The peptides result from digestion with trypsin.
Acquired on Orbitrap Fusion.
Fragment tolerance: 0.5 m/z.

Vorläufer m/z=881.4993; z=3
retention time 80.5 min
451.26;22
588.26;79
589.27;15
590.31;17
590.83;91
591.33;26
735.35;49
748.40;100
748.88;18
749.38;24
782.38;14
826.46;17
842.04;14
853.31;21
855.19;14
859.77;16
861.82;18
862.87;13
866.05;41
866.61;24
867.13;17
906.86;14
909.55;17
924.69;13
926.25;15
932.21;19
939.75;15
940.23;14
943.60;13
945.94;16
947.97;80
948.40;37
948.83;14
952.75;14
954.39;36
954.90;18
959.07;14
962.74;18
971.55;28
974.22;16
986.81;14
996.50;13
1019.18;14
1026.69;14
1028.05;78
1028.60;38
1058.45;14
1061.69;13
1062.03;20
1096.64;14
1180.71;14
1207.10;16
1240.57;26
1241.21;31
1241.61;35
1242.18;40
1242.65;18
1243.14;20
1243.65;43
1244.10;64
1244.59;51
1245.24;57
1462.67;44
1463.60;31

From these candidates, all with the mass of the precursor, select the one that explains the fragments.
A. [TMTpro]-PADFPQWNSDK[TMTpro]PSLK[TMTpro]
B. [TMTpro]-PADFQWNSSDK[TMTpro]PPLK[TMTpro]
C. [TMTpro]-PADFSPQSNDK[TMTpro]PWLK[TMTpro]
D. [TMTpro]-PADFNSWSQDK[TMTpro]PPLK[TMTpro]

A, i.e. [TMTpro]-PADFPQWNSDK[TMTpro]PSLK[TMTpro]. Count the b and y ions that match: 14 for A, 6 for B, 7 for C and 6 for D.

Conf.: high
Fragment assignments:
| m/z | ion |
|---|---|
| 748.40 | y4 |
| 590.83 | y5^2+ |
| 947.97 | b11^2+ |
| 588.26 | b3 |
| 1028.05 | y12^2+ |
| 735.35 | b4 |
| 1462.67 | b10 |
| 954.39 | y11^2+ |
| 1463.60 | b10 13C |
| 451.26 | y1 |
| 748.88 | y8^2+ |
| 589.27 | b3 13C |
| 842.04 | y9^2+ |
| 1180.71 | y5 |
| 1096.64 | b14^2+ |
| 1019.18 | y12-18^2+ |
| 996.50 | b12^2+ |